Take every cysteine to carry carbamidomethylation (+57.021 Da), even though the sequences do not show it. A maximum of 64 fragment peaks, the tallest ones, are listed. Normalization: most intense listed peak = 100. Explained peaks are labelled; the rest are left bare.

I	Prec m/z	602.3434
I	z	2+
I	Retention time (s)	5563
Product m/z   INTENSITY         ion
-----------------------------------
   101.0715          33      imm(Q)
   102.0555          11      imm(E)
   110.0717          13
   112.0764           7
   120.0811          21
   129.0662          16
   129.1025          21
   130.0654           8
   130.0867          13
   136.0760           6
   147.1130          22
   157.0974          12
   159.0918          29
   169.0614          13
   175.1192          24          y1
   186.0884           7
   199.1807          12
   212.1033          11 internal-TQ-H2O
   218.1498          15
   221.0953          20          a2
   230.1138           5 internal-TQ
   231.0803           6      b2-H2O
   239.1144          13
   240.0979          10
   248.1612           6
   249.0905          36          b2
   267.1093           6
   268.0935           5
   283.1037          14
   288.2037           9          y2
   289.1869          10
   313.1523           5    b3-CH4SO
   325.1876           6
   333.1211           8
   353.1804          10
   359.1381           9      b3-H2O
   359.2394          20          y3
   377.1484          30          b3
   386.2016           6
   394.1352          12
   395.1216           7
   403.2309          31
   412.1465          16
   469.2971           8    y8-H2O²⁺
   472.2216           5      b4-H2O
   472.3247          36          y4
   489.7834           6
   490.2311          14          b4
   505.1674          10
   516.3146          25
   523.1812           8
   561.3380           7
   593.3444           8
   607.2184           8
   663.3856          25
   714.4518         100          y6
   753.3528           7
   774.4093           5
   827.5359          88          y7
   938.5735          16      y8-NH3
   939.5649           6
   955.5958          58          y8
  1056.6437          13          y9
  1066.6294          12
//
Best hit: M(ox)TQLLELALR
Confidence: confident, 99%
Matched intensity: 53%
Bond coverage: 8 of 9
Measured neutral mass: 1202.672 Da

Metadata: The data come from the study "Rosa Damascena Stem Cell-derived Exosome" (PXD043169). The biological source of the sample is Rosa x damascena. Sample conditions: material: stem cell-derived exosome; extract: SDS-PAGE in-gel tryptic digest. The protein sample was treated with trypsin for digestion. MS used: Q Exactive.